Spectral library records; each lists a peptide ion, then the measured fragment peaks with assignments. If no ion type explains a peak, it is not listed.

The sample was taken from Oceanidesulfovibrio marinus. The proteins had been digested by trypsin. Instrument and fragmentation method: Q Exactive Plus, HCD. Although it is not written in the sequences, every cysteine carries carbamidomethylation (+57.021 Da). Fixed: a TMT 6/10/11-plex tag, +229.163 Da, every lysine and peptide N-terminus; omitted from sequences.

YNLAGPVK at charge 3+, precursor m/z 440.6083
155.081	31	internal-GP
169.133	27	internal-PV-CO
197.128	6	internal-PV
230.170	17	tag ion
254.151	3	internal-GPV
286.701	52	y3++
315.212	7	y4++
359.248	2	y1-NH3
365.238	3	a1
376.274	100	y1
393.232	12	b1
475.343	55	y2
479.280	4	a2
507.275	82	b2
572.395	24	y3
592.364	22	a3
620.359	63	b3
629.416	43	y4
663.401	4	a4
691.396	22	b4
700.453	3	y5
748.417	21	b5
Estimated confidence: 99%

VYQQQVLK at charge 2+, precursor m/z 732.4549
136.075	18	Imm-Y
230.170	100	tag ion
301.243	38	a1
329.238	96	b1
376.275	64	y1
489.359	28	y2
492.301	18	b2
588.427	13	y3
620.359	15	b3
716.486	7	y4
720.426	4	a4
723.941	31	p-NH3++
748.419	8	b4
844.545	14	y5
876.477	13	b5
972.606	11	y6
975.545	17	b6
1088.636	11	b7
1135.666	22	y7
Estimated confidence: 99%

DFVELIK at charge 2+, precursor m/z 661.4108
102.055	12	Imm-E
120.081	25	Imm-F
230.170	64	tag ion
345.196	25	b1
376.275	100	y1
489.359	57	y2
492.266	14	b2
591.335	11	b3
602.445	31	y3
720.375	20	b4
731.490	11	y4
833.457	15	b5
946.546	12	b6
Estimated confidence: 99%